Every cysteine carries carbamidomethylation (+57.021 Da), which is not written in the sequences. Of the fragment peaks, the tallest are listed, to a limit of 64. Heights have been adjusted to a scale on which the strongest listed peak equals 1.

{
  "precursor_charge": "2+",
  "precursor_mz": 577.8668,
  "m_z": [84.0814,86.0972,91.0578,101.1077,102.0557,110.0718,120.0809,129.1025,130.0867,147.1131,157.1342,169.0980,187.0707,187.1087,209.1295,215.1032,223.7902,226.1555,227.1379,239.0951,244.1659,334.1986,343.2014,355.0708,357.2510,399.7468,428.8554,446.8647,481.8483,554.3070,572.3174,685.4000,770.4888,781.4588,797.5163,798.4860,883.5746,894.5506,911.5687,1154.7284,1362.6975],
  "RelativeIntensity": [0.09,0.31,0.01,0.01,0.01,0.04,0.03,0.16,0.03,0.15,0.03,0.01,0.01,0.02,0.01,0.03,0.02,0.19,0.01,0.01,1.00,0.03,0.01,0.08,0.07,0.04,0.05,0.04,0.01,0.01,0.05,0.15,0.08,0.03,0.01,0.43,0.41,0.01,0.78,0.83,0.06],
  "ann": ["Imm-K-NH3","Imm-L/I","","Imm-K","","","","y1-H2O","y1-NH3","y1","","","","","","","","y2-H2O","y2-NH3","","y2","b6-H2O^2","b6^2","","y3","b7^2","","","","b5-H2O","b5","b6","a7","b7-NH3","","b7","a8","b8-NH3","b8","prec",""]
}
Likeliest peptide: RLSQSLLLPK (99%)
Mods: none | Share of listed intensity explained: 91% | Bonds covered: 5 of 9 | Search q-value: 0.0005

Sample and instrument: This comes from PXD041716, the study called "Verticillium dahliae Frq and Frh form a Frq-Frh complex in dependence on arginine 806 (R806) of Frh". Sample species: Verticillium dahliae JR2. Cleaved with trypsin. Instrument for these spectra: Q Exactive HF. Multiply charged fragments may be listed at their singly charged m/z, since the data were charge-deconvoluted.